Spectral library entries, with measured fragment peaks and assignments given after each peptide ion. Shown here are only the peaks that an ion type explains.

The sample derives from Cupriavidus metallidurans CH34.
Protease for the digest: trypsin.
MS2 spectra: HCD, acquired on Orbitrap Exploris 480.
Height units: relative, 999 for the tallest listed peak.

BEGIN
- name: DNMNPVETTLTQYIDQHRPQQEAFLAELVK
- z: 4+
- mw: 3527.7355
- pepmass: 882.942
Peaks
peak 246.091 / 404 <int. NM>
peak 246.181 / 391 <y2>
peak 326.171 / 894 <int. PVE>
peak 359.264 / 346 <y3>
peak 361.117 / 664 <b3>
peak 427.218 / 467 <int. PVET>
peak 458.132 / 341 <b4-NH3>
peak 528.265 / 329 <int. PVETT>
peak 764.923 / 363 <y13++>
peak 833.443 / 304 <y14++>
peak 897.483 / 700 <y15++>
peak 955.007 / 523 <y16++>
peak 1011.530 / 448 <y17++>
peak 1012.040 / 606 <y17++ iso1>
peak 1018.873 / 368 <y26+++>
peak 1093.076 / 691 <y18++>
peak 1148.597 / 428 <y19-NH3++>
peak 1157.112 / 367 <y19++>
peak 1157.607 / 644 <y19++ iso1>
peak 1207.631 / 999 <y20++>
peak 1264.172 / 526 <y21++>
peak 1314.687 / 294 <y22++>
peak 1365.215 / 463 <y23++>
peak 1372.747 / 328 <y12>
peak 1429.736 / 585 <y24++>
END
Certainty: high

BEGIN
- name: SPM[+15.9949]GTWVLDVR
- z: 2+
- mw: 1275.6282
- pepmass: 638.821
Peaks
peak 157.097 / 301 <a2>
peak 158.094 / 35 <y1-NH3>
peak 159.092 / 41 <W immonium>
peak 175.119 / 191 <y1>
peak 185.092 / 110 <b2>
peak 205.064 / 59 <int. M[+15.9949]G>
peak 245.095 / 54 <int. PM[+15.9949]>
peak 257.162 / 45 <y2-NH3>
peak 268.129 / 66 <b3-CH4SO>
peak 274.187 / 999 <y2>
peak 389.214 / 84 <y3>
peak 490.198 / 49 <b5>
peak 502.299 / 88 <y4>
peak 595.301 / 46 <y10++>
peak 601.368 / 178 <y5>
peak 787.444 / 204 <y6>
peak 888.491 / 124 <y7>
peak 927.507 / 46 <y8-H2O>
peak 945.516 / 464 <y8>
peak 1028.550 / 226 <y9-CH4SO>
peak 1092.552 / 97 <y9>
END
Certainty: high